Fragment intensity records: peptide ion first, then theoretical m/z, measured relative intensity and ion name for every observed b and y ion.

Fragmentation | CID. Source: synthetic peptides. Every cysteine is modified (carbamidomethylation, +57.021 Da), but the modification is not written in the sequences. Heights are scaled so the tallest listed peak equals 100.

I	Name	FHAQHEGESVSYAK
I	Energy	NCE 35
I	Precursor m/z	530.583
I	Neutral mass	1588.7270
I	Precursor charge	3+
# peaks
218.150   2 <y2>
285.135   34 <b2>
311.148   6 <b5^2>
356.172   4 <b3>
375.670   25 <b6^2>
381.213   3 <y3>
404.180   6 <b7^2>
468.245   25 <y4>
484.230   3 <b4>
485.230   3 <y9^2>
512.218   8 <b9^2>
553.759   22 <y10^2>
561.752   2 <b10^2>
567.314   5 <y5>
605.268   3 <b11^2>
617.789   2 <y11^2>
621.289   12 <b5>
653.307   100 <y12^2>
654.346   28 <y6>
686.799   3 <b12^2>
721.837   13 <y13^2>
783.388   5 <y7>
840.410   27 <y8>
969.452   8 <y9>
1106.511   2 <y10>
//

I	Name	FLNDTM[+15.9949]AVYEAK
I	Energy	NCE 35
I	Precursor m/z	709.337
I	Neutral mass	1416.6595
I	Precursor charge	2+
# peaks
218.150   7 <y2>
261.160   16 <b2>
347.193   12 <y3>
375.203   7 <b3>
464.726   2 <y8^2>
490.230   13 <b4>
510.256   77 <y4>
579.261   42 <y10^2>
591.277   8 <b5>
609.324   15 <y5>
635.803   18 <y11^2>
680.361   24 <y6>
738.313   5 <b6>
809.350   5 <b7>
827.397   28 <y7>
908.418   25 <b8>
928.444   37 <y8>
1043.471   32 <y9>
1071.482   11 <b9>
1157.514   100 <y10>
1200.524   11 <b10>
1271.561   7 <b11>
//

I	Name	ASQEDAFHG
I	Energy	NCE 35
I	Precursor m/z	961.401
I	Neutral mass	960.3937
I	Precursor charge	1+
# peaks
360.167   7 <y3>
416.178   1 <b4>
431.204   10 <y4>
531.205   3 <b5>
546.231   9 <y5>
602.242   6 <b6>
675.273   4 <y6>
749.310   21 <b7>
803.332   5 <y7>
886.369   100 <b8>
890.364   3 <y8>
//

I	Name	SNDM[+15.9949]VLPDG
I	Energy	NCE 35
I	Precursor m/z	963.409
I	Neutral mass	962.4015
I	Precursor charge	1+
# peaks
401.203   5 <y4>
464.145   2 <b4>
500.271   2 <y5>
563.213   9 <b5>
676.297   100 <b6>
773.350   3 <b7>
888.377   10 <b8>
//

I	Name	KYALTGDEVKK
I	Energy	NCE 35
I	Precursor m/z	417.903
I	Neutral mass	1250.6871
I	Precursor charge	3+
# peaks
147.113   7 <y1>
187.642   4 <y3^2>
252.163   8 <y4^2>
275.208   11 <y2>
289.171   1 <b5^2>
292.166   4 <b2>
309.676   10 <y5^2>
338.187   21 <y6^2>
363.203   6 <b3>
374.276   16 <y3>
375.195   6 <b7^2>
388.711   14 <y7^2>
439.716   2 <b8^2>
445.253   11 <y8^2>
476.287   19 <b4>
480.772   40 <y9^2>
489.251   3 <b9^2>
503.319   19 <y4>
553.298   29 <b10^2>
562.303   100 <y10^2>
577.334   8 <b5>
618.346   10 <y5>
634.356   3 <b6>
675.367   25 <y6>
749.383   6 <b7>
776.415   12 <y7>
878.425   2 <b8>
889.499   5 <y8>
960.536   3 <y9>
977.494   4 <b9>
//

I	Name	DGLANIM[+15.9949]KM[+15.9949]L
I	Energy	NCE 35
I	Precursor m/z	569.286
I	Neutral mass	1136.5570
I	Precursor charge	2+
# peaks
279.137   12 <y2>
286.140   23 <b3>
357.177   12 <b4>
407.232   25 <y3>
426.720   7 <y7^2>
430.221   10 <b8^2>
471.220   16 <b5>
483.262   7 <y8^2>
503.738   100 <b9^2>
511.772   8 <y9^2>
554.268   35 <y4>
584.304   12 <b6>
667.352   17 <y5>
731.339   17 <b7>
781.395   37 <y6>
852.432   33 <y7>
859.434   46 <b8>
1006.470   12 <b9>
//

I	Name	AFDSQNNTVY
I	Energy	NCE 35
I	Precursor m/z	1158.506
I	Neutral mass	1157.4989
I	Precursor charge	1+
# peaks
549.230   3 <b5>
610.283   5 <y5>
663.273   8 <b6>
738.342   1 <y6>
777.316   9 <b7>
825.374   6 <y7>
878.364   22 <b8>
940.401   1 <y8>
977.432   100 <b9>
//

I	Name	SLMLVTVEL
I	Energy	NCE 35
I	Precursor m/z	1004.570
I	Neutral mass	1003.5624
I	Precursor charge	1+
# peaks
445.248   5 <b4>
544.316   47 <b5>
560.329   3 <y5>
645.364   29 <b6>
673.413   13 <y6>
744.432   82 <b7>
804.454   3 <y7>
873.475   100 <b8>
//